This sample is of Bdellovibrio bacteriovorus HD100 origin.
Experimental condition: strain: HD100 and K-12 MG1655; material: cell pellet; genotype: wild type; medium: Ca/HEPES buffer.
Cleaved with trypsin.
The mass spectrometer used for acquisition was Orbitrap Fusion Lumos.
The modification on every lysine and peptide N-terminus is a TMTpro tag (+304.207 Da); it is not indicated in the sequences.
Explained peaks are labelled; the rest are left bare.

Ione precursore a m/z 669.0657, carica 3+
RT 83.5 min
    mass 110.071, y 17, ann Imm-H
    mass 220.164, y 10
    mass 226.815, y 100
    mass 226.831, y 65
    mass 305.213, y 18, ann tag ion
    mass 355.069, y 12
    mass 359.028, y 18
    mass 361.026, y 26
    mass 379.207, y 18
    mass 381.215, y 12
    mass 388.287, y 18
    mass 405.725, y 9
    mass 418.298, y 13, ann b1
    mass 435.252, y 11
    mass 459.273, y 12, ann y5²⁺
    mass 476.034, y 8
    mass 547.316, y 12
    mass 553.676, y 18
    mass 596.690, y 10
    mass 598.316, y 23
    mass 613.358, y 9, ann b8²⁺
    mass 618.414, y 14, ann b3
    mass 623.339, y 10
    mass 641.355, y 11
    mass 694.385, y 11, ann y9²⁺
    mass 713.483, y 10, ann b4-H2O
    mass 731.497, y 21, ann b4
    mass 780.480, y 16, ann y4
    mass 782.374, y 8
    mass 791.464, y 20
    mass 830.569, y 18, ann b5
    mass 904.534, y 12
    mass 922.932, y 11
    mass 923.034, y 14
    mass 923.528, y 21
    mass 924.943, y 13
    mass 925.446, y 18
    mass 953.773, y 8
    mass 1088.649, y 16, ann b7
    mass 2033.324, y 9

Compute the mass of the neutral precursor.
Applying (m/z − 1.00728) × 3 yields 2004.175 Da.

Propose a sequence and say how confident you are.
{"LLSLVEEHKESI": "confident, 99%"}

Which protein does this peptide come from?
Uncharacterized protein (Bd3531, Q6MHL0), residues 607 to 618.

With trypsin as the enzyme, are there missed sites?
Uncut after K9; total 1.

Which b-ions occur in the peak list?
b1, b3, b4, b5, b7 and b8.

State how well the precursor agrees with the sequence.
The mass error is 0.0 ppm, as the calculated m/z is 669.0657.